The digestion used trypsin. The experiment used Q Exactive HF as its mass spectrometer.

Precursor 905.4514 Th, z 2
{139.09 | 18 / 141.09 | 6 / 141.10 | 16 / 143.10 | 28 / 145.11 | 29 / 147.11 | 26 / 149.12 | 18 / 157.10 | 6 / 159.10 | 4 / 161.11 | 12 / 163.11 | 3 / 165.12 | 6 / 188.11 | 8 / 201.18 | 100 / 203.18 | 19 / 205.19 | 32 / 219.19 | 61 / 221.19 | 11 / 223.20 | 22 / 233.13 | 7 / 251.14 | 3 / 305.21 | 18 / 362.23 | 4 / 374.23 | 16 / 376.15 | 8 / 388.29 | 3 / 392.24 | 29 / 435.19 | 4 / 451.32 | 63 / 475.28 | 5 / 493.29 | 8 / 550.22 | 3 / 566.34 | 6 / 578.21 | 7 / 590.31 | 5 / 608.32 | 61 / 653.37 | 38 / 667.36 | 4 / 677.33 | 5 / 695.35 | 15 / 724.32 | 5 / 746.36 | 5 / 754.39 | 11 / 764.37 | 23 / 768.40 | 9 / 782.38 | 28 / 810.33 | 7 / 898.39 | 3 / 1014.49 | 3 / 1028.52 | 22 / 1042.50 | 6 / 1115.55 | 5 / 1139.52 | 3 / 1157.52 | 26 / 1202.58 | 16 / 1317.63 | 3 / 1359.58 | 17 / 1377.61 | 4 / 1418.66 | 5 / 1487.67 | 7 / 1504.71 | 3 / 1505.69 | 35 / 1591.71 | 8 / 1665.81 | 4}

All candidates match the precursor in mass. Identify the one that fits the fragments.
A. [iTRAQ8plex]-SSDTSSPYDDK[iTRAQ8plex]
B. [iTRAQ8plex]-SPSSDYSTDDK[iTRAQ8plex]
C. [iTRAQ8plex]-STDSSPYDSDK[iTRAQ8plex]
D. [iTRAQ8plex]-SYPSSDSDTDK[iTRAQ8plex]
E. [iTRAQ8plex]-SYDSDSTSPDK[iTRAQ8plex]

Candidate C.

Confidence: 99%
Peak labels:
451.32,y1
566.34,y2
653.37,y3
768.40,y4
1028.52,y6
1115.55,y7
1202.58,y8
1418.66,y10
392.24,b1
493.29,b2
608.32,b3
695.35,b4
782.38,b5
1042.50,b7
1157.52,b8
1359.58,b10
475.28,b2-18
590.31,b3-18
677.33,b4-18
764.37,b5-18
1139.52,b8-18
667.36,a4
754.39,a5
376.15,int. PYD
578.21,int. PYDSD
305.21,tag ion